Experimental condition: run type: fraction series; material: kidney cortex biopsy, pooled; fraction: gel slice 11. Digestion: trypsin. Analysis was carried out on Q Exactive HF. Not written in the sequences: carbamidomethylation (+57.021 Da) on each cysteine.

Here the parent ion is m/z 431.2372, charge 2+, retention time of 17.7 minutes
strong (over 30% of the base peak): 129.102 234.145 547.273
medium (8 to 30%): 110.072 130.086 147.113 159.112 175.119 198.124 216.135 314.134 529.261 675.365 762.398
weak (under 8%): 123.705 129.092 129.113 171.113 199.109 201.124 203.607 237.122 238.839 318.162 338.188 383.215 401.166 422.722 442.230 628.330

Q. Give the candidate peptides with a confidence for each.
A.
- VSKPTDSK (99%)

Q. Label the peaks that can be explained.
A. y1-H2O at 129.102 | y1-NH3 at 130.086 | y1 at 147.113 | a2 at 159.112 | internal-PT-CO at 171.113 | internal-PT at 199.109 | y2-H2O at 216.135 | y2 at 234.145 | internal-PTD at 314.134 | y6++ at 338.188 | internal-PTDS at 401.166 | prec-NH3++ at 422.722 | internal-KPTD at 442.230 | y5-H2O at 529.261 | y5 at 547.273 | b6 at 628.330 | y6 at 675.365 | y7 at 762.398

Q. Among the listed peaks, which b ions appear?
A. b6.

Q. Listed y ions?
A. y1, y2, y5, y6 and y7.

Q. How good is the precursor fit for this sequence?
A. The deviation from the calculated m/z of 431.2374 is -0.6 ppm.